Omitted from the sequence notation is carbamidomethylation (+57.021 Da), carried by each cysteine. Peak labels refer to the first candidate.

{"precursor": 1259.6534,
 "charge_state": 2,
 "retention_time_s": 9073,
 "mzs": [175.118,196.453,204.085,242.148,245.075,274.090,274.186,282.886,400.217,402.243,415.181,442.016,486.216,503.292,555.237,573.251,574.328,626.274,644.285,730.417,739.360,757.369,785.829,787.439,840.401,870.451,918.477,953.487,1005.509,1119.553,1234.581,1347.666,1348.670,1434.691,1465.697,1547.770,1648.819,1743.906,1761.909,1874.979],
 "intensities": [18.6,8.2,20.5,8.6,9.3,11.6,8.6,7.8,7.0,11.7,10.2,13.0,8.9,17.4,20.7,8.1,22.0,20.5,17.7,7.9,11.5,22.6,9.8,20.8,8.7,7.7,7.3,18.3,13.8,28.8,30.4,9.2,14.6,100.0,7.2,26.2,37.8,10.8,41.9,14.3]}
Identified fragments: {"y1 +R": 175.118, "y2 +V": 274.186, "y3 +Q": 402.243, "y4 +T": 503.292, "y5 +A": 574.328, "y7 +GV": 730.417, "y8 +G": 787.439, "y9 +M": 918.477, "y10 +S": 1005.509, "y11 +N": 1119.553, "y12 +D": 1234.581, "y13 +L": 1347.666, "y14 +S": 1434.691, "y15 +I": 1547.770, "y16 +T": 1648.819, "y17 +L": 1761.909, "y18 +I": 1874.979, "b2 +DE": 245.075, "b4 +LG": 415.181, "b5 +A": 486.216, "b6 +S": 573.251, "b7 +A": 644.285, "b8 +I": 757.369, "b9 +L": 870.451, "y17-H2O": 1743.906, "b6-H2O": 555.237, "b7-H2O": 626.274, "b8-H2O": 739.360, "b10-H2O": 953.487, "internal LGA": 242.148, "internal VATQ": 400.217, "y13 13C": 1348.670}
Best match: DELGASAILTISLDNSMGGVATQVR [90%]
Formula: C105H180N30O39S
Theoretical neutral mass: 2517.2745 Da
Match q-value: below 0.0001
Order not fixed by the main ion series: D1-E2, L3-G4, G19-V20

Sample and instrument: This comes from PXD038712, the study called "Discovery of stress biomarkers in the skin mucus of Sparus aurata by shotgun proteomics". This one is from Sparus aurata. The digest was prepared with trypsin. Data were collected on Q Exactive.